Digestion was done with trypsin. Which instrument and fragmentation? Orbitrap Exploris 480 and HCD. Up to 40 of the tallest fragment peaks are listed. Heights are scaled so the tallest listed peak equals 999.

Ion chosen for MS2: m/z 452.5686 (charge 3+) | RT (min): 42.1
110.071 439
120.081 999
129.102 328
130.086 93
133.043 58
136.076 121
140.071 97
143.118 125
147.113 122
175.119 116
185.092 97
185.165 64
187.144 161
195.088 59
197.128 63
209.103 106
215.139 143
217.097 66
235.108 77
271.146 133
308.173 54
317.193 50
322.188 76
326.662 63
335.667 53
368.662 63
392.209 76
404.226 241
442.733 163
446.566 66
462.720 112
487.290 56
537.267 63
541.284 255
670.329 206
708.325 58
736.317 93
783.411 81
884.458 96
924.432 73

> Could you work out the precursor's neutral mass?
Evaluating 3 × (m/z − 1.00728) gives 1354.684 Da.

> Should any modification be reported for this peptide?
Modifications to report: none.

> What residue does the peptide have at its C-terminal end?
Arginine, i.e. R.

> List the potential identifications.
QTEITLEHSAAR (0.99)

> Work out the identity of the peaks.
m/z 110.071: immonium H
m/z 175.119: y(1)
m/z 271.146: y(5)++
m/z 317.193: y(3)
m/z 326.662: y(6)-H2O++
m/z 335.667: y(6)++
m/z 392.209: y(7)++
m/z 404.226: y(4)
m/z 442.733: y(8)++
m/z 446.566: precursor-H2O+++
m/z 541.284: y(5)
m/z 670.329: y(6)
m/z 783.411: y(7)
m/z 884.458: y(8)

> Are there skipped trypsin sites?
No site was missed.

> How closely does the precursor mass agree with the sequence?
Referenced to the computed m/z of 452.5686, the error is -0.1 ppm.

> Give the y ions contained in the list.
y1, y3, y4, y5, y6, y7 and y8.

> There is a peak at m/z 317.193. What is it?
It is y(3) at m/z 317.193: the last 3 residues (AAR), charge 1+.